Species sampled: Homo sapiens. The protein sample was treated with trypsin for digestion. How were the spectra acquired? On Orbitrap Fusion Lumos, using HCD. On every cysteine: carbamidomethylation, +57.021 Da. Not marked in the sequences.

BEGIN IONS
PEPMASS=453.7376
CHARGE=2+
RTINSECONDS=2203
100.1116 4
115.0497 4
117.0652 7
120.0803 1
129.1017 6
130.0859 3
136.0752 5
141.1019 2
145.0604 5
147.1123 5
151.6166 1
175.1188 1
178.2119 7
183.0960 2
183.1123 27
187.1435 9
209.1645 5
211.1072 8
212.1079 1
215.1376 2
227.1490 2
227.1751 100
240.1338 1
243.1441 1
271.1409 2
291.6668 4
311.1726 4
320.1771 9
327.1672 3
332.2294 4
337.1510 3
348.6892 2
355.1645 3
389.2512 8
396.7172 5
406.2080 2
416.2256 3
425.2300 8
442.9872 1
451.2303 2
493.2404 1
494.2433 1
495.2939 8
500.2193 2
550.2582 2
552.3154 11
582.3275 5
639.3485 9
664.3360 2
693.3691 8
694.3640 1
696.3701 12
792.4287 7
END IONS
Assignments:
m/z 147.1123: y1
m/z 389.2512: y2
m/z 552.3154: y3
m/z 639.3485: y4
m/z 320.1771: y4++
m/z 696.3701: y5
m/z 348.6892: y5++
m/z 211.1072: b2
m/z 355.1645: b4
m/z 129.1017: y1-H2O
m/z 130.0859: y1-NH3
m/z 311.1726: y4-H2O++
m/z 337.1510: b4-H2O
m/z 500.2193: b5-H2O
m/z 183.1123: a2
m/z 240.1338: a3
m/z 327.1672: a4
m/z 493.2404: internal SYK[+114.0429]
m/z 136.0752: imm. Y
m/z 212.1079: b2 isotope
Likeliest peptide: [-17.0265]-QVGSYK[+114.0429]K
Probability: 99%
Runners-up: none in contention
Modifications: cyclisation to pyroglutamate on the N-terminus and a diglycine remnant of ubiquitin on K6 | Elemental formula: C40H63N11O13 | Theoretical neutral mass: 905.4607 Da | Precursor mass error: -0.0 ppm | Share of listed intensity explained: 36% | Bond coverage: 5 of 6 | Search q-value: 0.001 | Organism: Homo sapiens | Measured neutral mass: 905.461 Da